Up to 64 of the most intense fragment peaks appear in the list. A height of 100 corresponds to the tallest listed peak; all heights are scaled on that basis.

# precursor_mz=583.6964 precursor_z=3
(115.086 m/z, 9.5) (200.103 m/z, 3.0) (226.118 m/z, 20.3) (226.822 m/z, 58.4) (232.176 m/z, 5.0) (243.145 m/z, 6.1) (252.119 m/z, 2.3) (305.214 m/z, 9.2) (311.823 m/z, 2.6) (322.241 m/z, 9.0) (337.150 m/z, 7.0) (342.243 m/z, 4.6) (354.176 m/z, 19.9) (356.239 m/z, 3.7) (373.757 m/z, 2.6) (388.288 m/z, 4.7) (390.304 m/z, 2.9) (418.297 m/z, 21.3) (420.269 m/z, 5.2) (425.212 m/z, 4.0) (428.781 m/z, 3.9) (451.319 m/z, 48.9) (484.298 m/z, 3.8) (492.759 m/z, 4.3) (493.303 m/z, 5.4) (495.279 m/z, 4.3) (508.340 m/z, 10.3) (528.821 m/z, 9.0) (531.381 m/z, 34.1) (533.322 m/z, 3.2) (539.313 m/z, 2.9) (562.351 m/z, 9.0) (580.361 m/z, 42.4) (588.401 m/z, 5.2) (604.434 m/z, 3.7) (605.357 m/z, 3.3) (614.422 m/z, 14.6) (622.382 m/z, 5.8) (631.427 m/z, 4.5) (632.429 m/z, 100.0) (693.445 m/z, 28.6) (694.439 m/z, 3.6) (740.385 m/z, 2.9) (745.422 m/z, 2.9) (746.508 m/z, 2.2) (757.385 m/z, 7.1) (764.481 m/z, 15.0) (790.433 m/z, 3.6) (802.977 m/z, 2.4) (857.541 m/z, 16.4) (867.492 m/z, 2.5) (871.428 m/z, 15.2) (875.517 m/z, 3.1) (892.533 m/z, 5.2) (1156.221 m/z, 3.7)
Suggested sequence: [TMTpro]-LLTPQQALEK[TMTpro] (confidence 0.99)
Chemical formula: C67[13C]14H139N15[15N]4O22
Bond coverage: 8 of 9
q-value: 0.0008
Neutral mass: 1748.067 Da
Order not fixed by the main ion series: P4-Q5
Assignments: 200.103 = internal-QA | 226.118 = internal-PQ | 305.214 = whole tag | 354.176 = internal-PQQ | 390.304 = a1 | 418.297 = b1 | 425.212 = internal-PQQA | 451.319 = y1 | 531.381 = b2 | 562.351 = y2-H2O | 580.361 = y2 | 604.434 = a3 | 614.422 = b3-H2O | 632.429 = b3 | 693.445 = y3 | 764.481 = y4 | 857.541 = b5 | 875.517 = y5-NH3 | 892.533 = y5

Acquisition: Enzyme used for proteolysis: trypsin. Data were collected on Orbitrap Fusion Lumos.